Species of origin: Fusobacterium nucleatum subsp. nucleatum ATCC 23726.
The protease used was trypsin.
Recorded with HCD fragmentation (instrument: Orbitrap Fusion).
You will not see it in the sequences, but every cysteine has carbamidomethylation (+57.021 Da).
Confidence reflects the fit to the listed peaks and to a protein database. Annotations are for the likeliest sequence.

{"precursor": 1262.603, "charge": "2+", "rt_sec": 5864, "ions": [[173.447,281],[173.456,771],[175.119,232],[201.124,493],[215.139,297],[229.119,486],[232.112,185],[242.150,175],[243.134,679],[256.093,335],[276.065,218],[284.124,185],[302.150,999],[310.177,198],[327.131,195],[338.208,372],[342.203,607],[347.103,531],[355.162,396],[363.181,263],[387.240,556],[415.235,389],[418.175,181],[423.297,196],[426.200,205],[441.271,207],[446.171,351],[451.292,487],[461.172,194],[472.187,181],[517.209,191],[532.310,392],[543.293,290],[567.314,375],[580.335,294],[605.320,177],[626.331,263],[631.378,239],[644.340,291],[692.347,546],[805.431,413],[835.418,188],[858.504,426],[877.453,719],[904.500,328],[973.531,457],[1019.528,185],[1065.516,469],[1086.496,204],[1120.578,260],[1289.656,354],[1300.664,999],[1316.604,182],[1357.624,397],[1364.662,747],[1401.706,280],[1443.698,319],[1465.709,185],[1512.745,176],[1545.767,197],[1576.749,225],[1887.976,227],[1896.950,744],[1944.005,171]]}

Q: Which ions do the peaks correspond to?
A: y5 (605.320), y6 (692.347), y7 (805.431), y8 (904.500), y9 (1019.528), y10 (1120.578), y12 (1364.662), y13 (1465.709), b3 (347.103), b4 (446.171), b5 (517.209), y12-CH4SO (1300.664), y13-CH4SO (1401.706), y14-NH3 (1576.749), y18-CH4SO (1944.005), a4 (418.175)

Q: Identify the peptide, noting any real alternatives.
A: AN(deam)CVAPGFIQTPM(ox)TDVLSEDTIK
Est. probability: 0.98

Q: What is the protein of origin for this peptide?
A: 3-oxoacyl-[acyl-carrier-protein] reductase (fabG, D5RE93), residues 176 to 198.